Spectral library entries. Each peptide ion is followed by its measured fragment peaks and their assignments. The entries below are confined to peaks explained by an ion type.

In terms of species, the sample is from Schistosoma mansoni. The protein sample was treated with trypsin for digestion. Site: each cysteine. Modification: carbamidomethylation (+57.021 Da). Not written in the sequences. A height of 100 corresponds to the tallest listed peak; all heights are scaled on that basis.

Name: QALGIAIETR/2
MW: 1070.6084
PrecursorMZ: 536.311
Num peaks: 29
84.045 17 imm(E-H2O)
86.097 100 imm(L/I)
101.071 9 a1
102.055 6 imm(E)
143.118 13 int LG-CO
157.133 6 int AL-CO
158.092 5 y1-NH3
171.113 3 int LG
175.119 20 y1
182.093 28 b2-H2O
185.129 3 int AL
200.103 13 b2
242.151 3 int ALG
259.141 3 y2-NH3
276.166 30 y2
295.177 6 b3-H2O
296.161 26 b3-NH3
313.187 5 b3
352.198 8 b4-H2O
353.182 18 b4-NH3
388.182 3 y3-NH3
405.210 11 y3
518.294 24 y4
527.306 9 prec-H2O 2+
589.331 92 y5
702.417 26 y6
759.436 93 y7
872.520 78 y8
943.556 16 y9
Assignment confidence: confident

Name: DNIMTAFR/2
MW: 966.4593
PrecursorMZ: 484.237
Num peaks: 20
74.061 6 imm(T)
86.097 78 imm(L/I)
87.056 2 imm(N)
88.040 21 a1
104.053 4 imm(M)
120.081 23 imm(F)
175.119 25 y1
202.082 14 a2
212.067 14 b2-H2O
213.051 12 b2-NH3
230.077 71 b2
305.161 13 y2-NH3
315.166 7 a3
322.187 4 y2
343.162 3 b3
393.225 8 y3
494.273 77 y4
607.304 5 y5-H2O
625.313 100 y5
738.399 29 y6
Assignment confidence: confident

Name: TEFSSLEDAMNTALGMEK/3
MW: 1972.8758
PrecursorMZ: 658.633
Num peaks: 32
147.113 17 y1
173.129 61 int SL-CO
201.123 21 int SL
203.102 70 a2
215.139 27 int LE-CO
216.098 13 int NT
227.067 6 int ED-H2O
231.097 86 b2
235.108 6 int FS
243.135 7 int LE
245.077 9 int ED
246.091 12 int MN
258.145 26 y2-H2O
276.156 24 y2
358.160 7 int LED
378.166 17 b3
407.196 17 y3
464.217 78 y4
534.219 7 b5-H2O
577.299 71 y5
647.305 8 b6-H2O
648.339 67 y6
749.386 58 y7
845.416 21 y8-H2O
846.404 48 y8-NH3
863.431 100 y8
909.380 12 b8
962.407 8 b9-H2O
976.457 6 y9-H2O
977.444 20 y9-NH3
994.468 25 y9
1180.529 12 y11
Assignment confidence: confident